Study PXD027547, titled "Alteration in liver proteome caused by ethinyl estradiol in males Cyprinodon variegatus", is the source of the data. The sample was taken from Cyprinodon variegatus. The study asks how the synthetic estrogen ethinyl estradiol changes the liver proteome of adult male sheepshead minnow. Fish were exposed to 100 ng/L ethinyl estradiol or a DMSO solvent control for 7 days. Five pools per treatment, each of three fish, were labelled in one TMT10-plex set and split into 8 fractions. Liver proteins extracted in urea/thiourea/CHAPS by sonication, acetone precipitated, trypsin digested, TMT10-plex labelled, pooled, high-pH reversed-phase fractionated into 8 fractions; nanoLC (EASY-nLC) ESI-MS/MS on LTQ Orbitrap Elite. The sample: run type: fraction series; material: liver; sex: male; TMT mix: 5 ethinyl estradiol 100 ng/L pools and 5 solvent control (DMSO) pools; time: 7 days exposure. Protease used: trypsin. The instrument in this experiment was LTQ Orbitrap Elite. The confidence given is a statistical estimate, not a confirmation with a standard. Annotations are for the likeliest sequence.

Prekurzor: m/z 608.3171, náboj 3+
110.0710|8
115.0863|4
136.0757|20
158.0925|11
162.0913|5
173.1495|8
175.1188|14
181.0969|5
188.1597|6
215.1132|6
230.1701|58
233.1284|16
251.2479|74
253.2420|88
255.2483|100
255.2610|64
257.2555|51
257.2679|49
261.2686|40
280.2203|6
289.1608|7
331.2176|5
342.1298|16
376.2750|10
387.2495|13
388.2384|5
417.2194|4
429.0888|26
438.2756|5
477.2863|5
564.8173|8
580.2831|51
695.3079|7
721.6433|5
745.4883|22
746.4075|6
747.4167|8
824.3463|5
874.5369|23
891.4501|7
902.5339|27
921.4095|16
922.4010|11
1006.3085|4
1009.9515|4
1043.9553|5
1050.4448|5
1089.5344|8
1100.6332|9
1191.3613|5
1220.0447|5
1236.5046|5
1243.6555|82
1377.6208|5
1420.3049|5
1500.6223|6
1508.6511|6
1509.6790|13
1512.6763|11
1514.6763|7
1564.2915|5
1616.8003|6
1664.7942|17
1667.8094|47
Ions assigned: y1 +R (175.1188), y3 +GG (289.1608), y4 +Q (417.2194), y5 +Y (580.2831), y6 +D (695.3079), y7 +E (824.3463), y8 +P (921.4095), y9 +E (1050.4448), y11 +GE (1236.5046), b3^2+ +(+229.16)-K(+229.16)GE (387.2495), b4 +E (902.5339), b6^2+ +PE (564.8173), b7 +D (1243.6555), y1-NH3 (158.0925), y2-NH3 (215.1132), a3 (745.4883), a4 (874.5369), internal-PED (342.1298), imm(Y) (136.0757), cleaved tag (230.1701)
Best hit: (+229.16)-K(+229.16)GEEPEDYQGGR
How sure: 99%
Lower-ranked matches: none
Modifications: a TMT 6/10/11-plex tag on the N-terminus and a TMT 6/10/11-plex tag on K1 | Chemical formula: C72[13C]8H125N19[15N]2O27 | Monoisotopic mass: 1821.9263 Da | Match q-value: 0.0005